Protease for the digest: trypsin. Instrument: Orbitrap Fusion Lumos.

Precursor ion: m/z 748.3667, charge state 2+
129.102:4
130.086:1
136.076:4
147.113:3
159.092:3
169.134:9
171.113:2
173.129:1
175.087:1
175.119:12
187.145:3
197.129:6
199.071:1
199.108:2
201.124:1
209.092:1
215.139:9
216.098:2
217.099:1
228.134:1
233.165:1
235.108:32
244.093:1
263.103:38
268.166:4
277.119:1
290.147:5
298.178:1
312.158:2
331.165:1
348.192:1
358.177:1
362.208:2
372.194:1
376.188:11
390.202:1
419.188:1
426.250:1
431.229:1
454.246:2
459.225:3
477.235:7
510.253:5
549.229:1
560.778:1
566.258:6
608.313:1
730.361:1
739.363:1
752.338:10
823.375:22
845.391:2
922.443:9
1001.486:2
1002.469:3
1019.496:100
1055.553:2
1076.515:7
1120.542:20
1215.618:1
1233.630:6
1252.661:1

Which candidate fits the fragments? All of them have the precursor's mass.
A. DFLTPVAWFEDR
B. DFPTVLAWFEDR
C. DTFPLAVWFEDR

A = DFLTPVAWFEDR. b and y ions matched to peaks: 15 for A, 8 for B and 6 for C.

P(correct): 99%
Peaks accounted for: y1 at 175.119, y2 at 290.147, y3 at 419.188, y4 at 566.258, y5 at 752.338, y6 at 823.375, y7 at 922.443, y8 at 1019.496, y8^2 at 510.253, y9 at 1120.542, y9^2 at 560.778, y10 at 1233.630, b2 at 263.103, b3 at 376.188, b4 at 477.235, y4-NH3 at 549.229, y8-H2O at 1001.486, y8-NH3 at 1002.469, y10-H2O at 1215.618, y10-H2O^2 at 608.313, b3-H2O at 358.177, b4-H2O at 459.225, a2 at 235.108, a3 at 348.192, precursor-H2O^2 at 739.363, int(PV-CO) at 169.134, int(VA) at 171.113, int(LT-CO) at 187.145, int(PV) at 197.129, int(TP) at 199.108, int(LT) at 215.139, int(PVA) at 268.166, int(FE) at 277.119, int(TPV) at 298.178, int(FLT) at 362.208, int(PVAW) at 454.246, int(PVAWFE) at 730.361, Imm-W at 159.092